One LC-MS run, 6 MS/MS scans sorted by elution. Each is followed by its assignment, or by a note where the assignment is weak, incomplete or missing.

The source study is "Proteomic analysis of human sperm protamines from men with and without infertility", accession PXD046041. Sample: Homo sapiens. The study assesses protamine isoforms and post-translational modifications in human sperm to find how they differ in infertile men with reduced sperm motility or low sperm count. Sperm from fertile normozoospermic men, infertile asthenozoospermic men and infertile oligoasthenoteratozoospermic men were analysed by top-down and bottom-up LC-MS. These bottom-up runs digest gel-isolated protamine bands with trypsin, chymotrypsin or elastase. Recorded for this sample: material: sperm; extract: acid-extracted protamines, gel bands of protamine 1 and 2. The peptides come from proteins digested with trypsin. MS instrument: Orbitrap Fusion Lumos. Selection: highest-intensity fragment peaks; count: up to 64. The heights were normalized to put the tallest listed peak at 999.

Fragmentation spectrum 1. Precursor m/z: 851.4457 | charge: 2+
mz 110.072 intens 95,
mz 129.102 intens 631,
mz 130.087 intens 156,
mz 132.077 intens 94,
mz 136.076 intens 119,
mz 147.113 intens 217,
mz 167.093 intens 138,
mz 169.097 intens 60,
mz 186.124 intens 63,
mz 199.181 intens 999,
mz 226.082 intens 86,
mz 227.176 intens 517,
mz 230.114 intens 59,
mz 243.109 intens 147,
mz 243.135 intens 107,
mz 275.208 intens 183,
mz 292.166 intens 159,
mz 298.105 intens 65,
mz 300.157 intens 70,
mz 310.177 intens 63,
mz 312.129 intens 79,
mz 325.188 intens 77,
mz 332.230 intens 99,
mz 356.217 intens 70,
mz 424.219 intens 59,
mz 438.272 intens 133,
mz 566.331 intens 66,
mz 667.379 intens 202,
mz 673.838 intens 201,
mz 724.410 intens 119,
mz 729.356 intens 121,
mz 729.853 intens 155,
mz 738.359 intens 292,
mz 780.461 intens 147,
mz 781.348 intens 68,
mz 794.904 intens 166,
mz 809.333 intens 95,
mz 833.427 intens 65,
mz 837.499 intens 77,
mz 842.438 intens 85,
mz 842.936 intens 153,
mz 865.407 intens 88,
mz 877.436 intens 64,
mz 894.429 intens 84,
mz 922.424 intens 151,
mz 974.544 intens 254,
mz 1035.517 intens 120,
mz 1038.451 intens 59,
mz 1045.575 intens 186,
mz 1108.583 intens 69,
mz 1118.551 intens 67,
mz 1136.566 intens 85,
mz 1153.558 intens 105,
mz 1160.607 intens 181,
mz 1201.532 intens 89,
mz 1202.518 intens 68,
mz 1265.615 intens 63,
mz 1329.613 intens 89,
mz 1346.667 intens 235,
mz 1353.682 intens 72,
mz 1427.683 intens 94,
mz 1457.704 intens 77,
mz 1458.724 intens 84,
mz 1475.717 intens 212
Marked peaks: y1 +K at 147.113 | y2 +K at 275.208 | y3 +Y at 438.272 | y4 +Q at 566.331 | y5 +T at 667.379 | y6 +L at 780.461 | y7 +H[+57.0215] at 974.544 | y8 +A at 1045.575 | y9 +D at 1160.607 | y11 +GE at 1346.667 | y11²⁺ at 673.838 | y12 +E at 1475.717 | y12²⁺ at 738.359 | y13²⁺ +L at 794.904 | b2 +LL at 227.176 | b3 +E at 356.217 | b8 at 922.424 | b9 +L at 1035.517 | b10 +T at 1136.566 | b12 +QY at 1427.683 | y1-H2O at 129.102 | y1-NH3 at 130.087 | y12-H2O at 1457.704 | y12-H2O²⁺ at 729.356 | y12-NH3²⁺ at 729.853 | b10-H2O at 1118.551 | a2 at 199.181 | a8 at 894.429 | precursor-H2O²⁺ at 842.438 | precursor-NH3²⁺ at 842.936 | internal TQ at 230.114 | internal LE at 243.135 | internal YK at 292.166 | internal LEG at 300.157 | imm H at 110.072 | imm Y at 136.076
Candidate sequences:
#1 LLEGEDAH[+57.0215]LTQYKK (confidence 75%)

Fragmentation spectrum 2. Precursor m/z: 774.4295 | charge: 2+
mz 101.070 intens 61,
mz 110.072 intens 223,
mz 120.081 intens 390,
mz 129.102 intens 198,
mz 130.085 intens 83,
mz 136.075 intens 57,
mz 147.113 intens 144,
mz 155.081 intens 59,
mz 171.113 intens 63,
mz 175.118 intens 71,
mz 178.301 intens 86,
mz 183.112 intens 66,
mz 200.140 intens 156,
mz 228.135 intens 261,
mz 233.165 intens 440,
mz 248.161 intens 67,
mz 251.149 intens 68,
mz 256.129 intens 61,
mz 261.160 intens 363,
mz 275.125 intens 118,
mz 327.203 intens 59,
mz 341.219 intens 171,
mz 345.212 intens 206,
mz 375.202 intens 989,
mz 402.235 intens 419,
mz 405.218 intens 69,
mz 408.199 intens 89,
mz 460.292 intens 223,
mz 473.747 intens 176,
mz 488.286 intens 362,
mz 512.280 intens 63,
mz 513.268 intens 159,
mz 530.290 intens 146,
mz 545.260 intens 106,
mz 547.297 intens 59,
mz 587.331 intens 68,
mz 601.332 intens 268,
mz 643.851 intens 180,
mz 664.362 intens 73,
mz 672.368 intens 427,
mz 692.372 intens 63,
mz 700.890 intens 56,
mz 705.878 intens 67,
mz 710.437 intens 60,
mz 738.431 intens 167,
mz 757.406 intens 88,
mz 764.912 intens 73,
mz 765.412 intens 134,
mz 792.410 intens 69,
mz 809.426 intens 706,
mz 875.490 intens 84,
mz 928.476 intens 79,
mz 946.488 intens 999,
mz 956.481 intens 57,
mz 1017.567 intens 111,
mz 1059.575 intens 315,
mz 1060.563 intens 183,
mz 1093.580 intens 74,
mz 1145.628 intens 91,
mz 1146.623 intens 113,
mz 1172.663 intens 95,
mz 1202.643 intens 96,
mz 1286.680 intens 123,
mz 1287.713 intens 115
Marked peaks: y1 +K at 147.113 | y2 +T at 248.161 | y3 +P at 345.212 | y4 +G at 402.235 | y5 +Q at 530.290 | y6 +A at 601.332 | y7 +A at 672.368 | y8 +H at 809.426 | y8²⁺ at 405.218 | y9 +H at 946.488 | y9²⁺ at 473.747 | y10 +I at 1059.575 | y11 +L at 1172.663 | y12²⁺ +N at 643.851 | b2 +FL at 261.160 | b3 +N at 375.202 | b4 +L at 488.286 | b6 +IH at 738.431 | b7 +H at 875.490 | b9 +AA at 1017.567 | b10 +Q at 1145.628 | b11 +G at 1202.643 | y1-H2O at 129.102 | y1-NH3 at 130.085 | y3-H2O at 327.203 | y5-H2O at 512.280 | y5-NH3 at 513.268 | y9-H2O at 928.476 | a2 at 233.165 | a4 at 460.292 | a6 at 710.437 | precursor-NH3²⁺ at 765.412 | internal GP at 155.081 | internal LN-CO at 200.140 | internal LN at 228.135 | internal IH at 251.149 | internal GPT at 256.129 | internal HH at 275.125 | internal LNL at 341.219 | internal HAAQ at 408.199 | imm Q at 101.070 | imm H at 110.072 | imm F at 120.081 | b10 M+1 at 1146.623
Candidate sequences:
#1 FLNLIHHAAQGPTK via the M+1 peak (confidence 99%)
Mods: none
Elemental formula: C71H111N21O18
Share of listed intensity explained: 86%
From protein: Protein CFAP144P1 (CFAP144P1, Q6ZVS7)

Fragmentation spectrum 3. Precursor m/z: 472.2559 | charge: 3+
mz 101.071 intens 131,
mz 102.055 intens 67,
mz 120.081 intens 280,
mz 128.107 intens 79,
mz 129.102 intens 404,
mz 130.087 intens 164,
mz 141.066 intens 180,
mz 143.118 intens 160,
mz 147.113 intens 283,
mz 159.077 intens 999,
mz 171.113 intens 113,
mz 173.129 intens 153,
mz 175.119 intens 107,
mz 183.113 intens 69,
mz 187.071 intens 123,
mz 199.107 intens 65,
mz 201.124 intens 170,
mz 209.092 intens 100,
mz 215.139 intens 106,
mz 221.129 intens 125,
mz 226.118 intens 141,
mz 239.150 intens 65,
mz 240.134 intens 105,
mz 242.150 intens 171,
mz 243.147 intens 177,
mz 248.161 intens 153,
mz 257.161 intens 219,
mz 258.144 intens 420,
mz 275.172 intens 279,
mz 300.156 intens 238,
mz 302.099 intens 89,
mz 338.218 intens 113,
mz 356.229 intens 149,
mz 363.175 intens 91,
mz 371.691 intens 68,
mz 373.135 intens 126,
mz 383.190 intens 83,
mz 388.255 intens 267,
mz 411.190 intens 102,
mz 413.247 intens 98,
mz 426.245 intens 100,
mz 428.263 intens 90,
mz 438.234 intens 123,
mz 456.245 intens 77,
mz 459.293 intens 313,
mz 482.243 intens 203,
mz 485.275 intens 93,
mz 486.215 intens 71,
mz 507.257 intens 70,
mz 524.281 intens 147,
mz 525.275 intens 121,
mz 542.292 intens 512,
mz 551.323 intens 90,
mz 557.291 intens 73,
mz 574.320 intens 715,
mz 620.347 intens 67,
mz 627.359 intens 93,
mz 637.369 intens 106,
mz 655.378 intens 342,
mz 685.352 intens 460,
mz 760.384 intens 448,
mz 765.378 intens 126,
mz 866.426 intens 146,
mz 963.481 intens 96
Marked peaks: y1 +K at 147.113 | y2 +Q at 275.172 | y3 +L at 388.255 | y4 +A at 459.293 | y5 +D at 574.320 | y6 +E[+57.0215] at 760.384 | b2 +NK at 243.147 | b3 +L at 356.229 | b4 +E at 485.275 | b5 +G at 542.292 | b6 +L at 655.378 | y1-H2O at 129.102 | y1-NH3 at 130.087 | y2-H2O at 257.161 | y2-NH3 at 258.144 | y5-NH3 at 557.291 | y6-H2O²⁺ at 371.691 | b2-NH3 at 226.118 | b3-H2O at 338.218 | b5-H2O at 524.281 | b6-H2O at 637.369 | internal GL-CO at 143.118 | internal EG-CO at 159.077 | internal GL at 171.113 | internal EG at 187.071 | internal LQ at 242.150 | internal LE[+57.0215] at 300.156 | internal E[+57.0215]D at 302.099 | internal E[+57.0215]DA at 373.135 | imm Q at 101.071 | imm E at 102.055
Candidate sequences:
#1 NKLEGLE[+57.0215]DALQK (confidence 75%)

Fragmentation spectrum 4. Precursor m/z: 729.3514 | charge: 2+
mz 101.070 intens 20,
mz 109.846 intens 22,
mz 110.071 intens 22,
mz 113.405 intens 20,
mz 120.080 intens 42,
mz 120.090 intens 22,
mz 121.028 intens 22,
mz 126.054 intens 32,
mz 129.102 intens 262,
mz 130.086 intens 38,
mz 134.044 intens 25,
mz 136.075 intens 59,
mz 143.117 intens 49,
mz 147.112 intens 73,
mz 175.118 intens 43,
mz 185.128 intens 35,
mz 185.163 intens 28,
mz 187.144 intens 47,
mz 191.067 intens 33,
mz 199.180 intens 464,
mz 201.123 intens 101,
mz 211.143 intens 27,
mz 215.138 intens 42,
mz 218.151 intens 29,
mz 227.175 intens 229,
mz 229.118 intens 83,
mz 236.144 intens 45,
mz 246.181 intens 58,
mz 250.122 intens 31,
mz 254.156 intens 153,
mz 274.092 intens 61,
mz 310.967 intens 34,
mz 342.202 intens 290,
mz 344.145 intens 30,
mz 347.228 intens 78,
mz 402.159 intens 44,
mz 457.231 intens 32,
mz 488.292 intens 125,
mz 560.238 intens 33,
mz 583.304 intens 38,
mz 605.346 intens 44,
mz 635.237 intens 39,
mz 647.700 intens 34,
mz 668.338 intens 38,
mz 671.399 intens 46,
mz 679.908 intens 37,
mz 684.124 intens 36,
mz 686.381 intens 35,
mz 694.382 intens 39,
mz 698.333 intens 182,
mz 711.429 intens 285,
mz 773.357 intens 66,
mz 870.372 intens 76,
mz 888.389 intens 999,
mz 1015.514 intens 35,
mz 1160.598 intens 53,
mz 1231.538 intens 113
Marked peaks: y1 +D at 134.044 | y2 +G at 191.067 | y6 at 635.237 | y8 +PR at 888.389 | y11 +DLD at 1231.538 | b2 +LL at 227.175 | b3 +D at 342.202 | y8-H2O at 870.372 | a2 at 199.180 | internal LD-CO at 201.123 | internal LD at 229.118 | internal DLD at 344.145 | internal LDLD at 457.231 | internal PRPTM at 583.304 | internal PRPTMD at 698.333
Candidate sequences:
#1 LLDLDPRPTMDGD (confidence 98%)
Mods: none
Elemental formula: C61H100N16O23S
Share of listed intensity explained: 54%
From protein: Cathelicidin antimicrobial peptide (CAMP, P49913)
Specificity: one end was not made by the enzyme

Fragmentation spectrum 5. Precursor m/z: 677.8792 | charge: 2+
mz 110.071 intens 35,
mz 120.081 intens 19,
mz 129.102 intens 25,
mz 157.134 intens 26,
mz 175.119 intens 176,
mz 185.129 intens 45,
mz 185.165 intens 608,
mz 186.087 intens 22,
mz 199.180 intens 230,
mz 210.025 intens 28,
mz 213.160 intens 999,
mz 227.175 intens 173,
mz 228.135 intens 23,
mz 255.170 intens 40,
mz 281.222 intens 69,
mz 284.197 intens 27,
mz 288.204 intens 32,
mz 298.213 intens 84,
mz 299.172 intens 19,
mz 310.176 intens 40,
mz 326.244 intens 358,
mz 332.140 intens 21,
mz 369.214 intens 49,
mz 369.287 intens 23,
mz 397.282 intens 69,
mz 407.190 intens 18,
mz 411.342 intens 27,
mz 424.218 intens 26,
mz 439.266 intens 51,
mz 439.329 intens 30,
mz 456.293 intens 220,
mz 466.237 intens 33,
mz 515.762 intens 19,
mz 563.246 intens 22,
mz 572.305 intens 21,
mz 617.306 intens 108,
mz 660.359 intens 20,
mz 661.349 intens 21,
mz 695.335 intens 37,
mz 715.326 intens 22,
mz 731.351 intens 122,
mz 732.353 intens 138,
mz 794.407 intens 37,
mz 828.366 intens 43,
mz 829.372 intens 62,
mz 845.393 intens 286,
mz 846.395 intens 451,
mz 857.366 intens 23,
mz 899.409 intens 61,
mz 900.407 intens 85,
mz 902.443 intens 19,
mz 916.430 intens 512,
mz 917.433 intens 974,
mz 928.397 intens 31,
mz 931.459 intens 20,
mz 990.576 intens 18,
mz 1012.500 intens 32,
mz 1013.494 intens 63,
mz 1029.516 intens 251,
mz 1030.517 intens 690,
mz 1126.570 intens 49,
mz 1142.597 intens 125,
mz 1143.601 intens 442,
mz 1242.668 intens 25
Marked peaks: y1 +R at 175.119 | y2 +L at 288.204 | y4 +PA at 456.293 | y6 +N[+0.9840]C[+57.0215] at 731.351 | y7 +N at 845.393 | y8 +A at 916.430 | y9 +L at 1029.516 | y10 +I at 1142.597 | b2 +LV at 213.160 | b3 +I at 326.244 | b4 +L at 439.329 | y4-NH3 at 439.266 | y7-NH3 at 828.366 | y8-NH3 at 899.409 | a2 at 185.165 | internal LA-CO at 157.134 | internal LA at 185.129 | internal AN at 186.087 | internal IL-CO at 199.180 | internal IL at 227.175 | internal ILA at 298.213 | internal LAN at 299.172 | internal VILA at 397.282
Candidate sequences:
#1 LVILANN[+0.9840]C[+57.0215]PALR (confidence 98%)
Mods: deamidation on N7 and carbamidomethylation on C8
Elemental formula: C59H103N17O17S
Share of listed intensity explained: 54%
From protein: Large ribosomal subunit protein eL30 (RPL30, P62888)

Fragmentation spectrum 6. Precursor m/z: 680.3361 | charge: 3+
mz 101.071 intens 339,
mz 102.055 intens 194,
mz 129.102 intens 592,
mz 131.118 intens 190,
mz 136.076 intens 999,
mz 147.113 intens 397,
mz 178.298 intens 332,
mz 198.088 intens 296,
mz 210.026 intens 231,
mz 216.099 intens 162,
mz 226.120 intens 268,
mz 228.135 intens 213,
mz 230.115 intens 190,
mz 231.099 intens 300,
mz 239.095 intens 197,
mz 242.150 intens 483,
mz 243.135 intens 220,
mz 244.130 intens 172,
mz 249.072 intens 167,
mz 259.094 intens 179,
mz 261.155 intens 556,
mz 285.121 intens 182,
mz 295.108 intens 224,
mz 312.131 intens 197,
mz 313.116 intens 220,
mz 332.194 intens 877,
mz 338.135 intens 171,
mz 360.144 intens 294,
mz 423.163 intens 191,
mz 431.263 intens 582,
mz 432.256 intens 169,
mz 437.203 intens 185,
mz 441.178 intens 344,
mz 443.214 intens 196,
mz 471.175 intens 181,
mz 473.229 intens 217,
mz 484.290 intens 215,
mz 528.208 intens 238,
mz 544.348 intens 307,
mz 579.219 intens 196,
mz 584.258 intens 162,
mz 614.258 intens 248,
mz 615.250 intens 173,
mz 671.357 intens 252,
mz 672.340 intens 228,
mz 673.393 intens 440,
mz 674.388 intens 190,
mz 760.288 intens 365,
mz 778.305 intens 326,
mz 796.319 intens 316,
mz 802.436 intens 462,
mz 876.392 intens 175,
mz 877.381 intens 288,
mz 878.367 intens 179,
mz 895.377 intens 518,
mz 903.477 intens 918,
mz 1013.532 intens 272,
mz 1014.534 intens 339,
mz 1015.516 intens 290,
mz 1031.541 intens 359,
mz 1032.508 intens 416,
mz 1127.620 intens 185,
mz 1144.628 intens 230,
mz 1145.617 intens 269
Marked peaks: y1 +K at 147.113 | y2 +N at 261.155 | y3 +A at 332.194 | y4 +V at 431.263 | y5 +L at 544.348 | y6 +E at 673.393 | y7 +E at 802.436 | y8 +T at 903.477 | y9 +Q at 1031.541 | y10 +L at 1144.628 | b8 at 796.319 | b9 +V at 895.377 | y1-H2O at 129.102 | y2-NH3 at 244.130 | y9-H2O at 1013.532 | b4-H2O at 312.131 | b4-NH3 at 313.116 | b5-H2O at 441.178 | b6-H2O at 528.208 | b8-H2O at 778.305 | b9-H2O at 877.381 | b9-NH3 at 878.367 | a1 at 101.071 | internal QT at 230.115 | internal TE at 231.099 | internal LQ at 242.150 | internal EL at 243.135 | internal EE at 259.094 | internal SSY at 338.135 | internal TEE at 360.144 | internal SSYV at 437.203 | internal TEEL at 473.229 | imm E at 102.055 | imm Y at 136.076 | y9-H2O M+1 at 1014.534
Candidate sequences:
#1 QGGSQ[+0.9840]SSYVLQTEELVANK (confidence 55%)
#2 Q[+0.9840]GGSQSSYVLQTEELVANK (confidence 20%)
These differ only in where the modification sits.